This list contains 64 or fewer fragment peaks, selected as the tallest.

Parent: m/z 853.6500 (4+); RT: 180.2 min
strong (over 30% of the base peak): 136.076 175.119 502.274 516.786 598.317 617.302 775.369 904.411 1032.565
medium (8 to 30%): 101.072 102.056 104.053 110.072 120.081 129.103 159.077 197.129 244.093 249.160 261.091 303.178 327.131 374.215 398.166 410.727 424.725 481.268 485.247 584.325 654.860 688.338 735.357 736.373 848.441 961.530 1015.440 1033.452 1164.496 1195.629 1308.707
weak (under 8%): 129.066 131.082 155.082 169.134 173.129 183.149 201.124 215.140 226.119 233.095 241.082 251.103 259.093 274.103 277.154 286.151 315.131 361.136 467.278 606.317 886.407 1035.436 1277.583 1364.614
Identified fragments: y1 175.12 | y2 303.18 | y3 374.22 | y4 502.27 | y5 617.30 | y6 688.34 | y7 775.37 | y8 904.41 | y9 1033.45 | y10 1164.50 | y11 1277.58 | y12 1364.61 | b5 606.32 | b6 735.36 | b7 848.44 | b7^2+ 424.73 | b8 961.53 | b8^2+ 481.27 | b9 1032.57 | b9^2+ 516.79 | b10 1195.63 | b10^2+ 598.32 | b11 1308.71 | b11^2+ 654.86 | y2-17 286.15 | y4-17 485.25 | y8-18 886.41 | y9-18 1015.44 | SA-28 internal 131.08 | SA internal 159.08 | SL-28 internal 173.13 | SL internal 201.12 | ME-28 internal 233.10 | EE-18 internal 241.08 | DQ internal 244.09 | YL-28 internal 249.16 | YS internal 251.10 | EE internal 259.09 | ME internal 261.09 | SAD internal 274.10 | YL internal 277.15 | ADQ internal 315.13 | SSAD internal 361.14 | immonium Q 101.07 | immonium E 102.06 | immonium M 104.05 | immonium H 110.07 | immonium F 120.08 | immonium Y 136.08
Proposed peptides:
1. AFIHHELLAYLYSSADQ(deam)SSLMEESADQAQR, 0.85
2. AFIHHELLAYLYSSADQSSLMEESADQAQR at M+1, 0.10
Mods: deamidation on Q17
Molecular formula: C148H223N39O52S
Precursor error: -0.5 ppm
Neutral mass: 3410.571 Da

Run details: Species sampled: Homo sapiens. The sample: material: peripheral blood mononuclear cells; treatment: inflammatory stimulation plus dexamethasone; extract: nuclear proteins; method: Q Exactive LC-MS/MS. Protease for the digest: trypsin. The fragments were produced by HCD.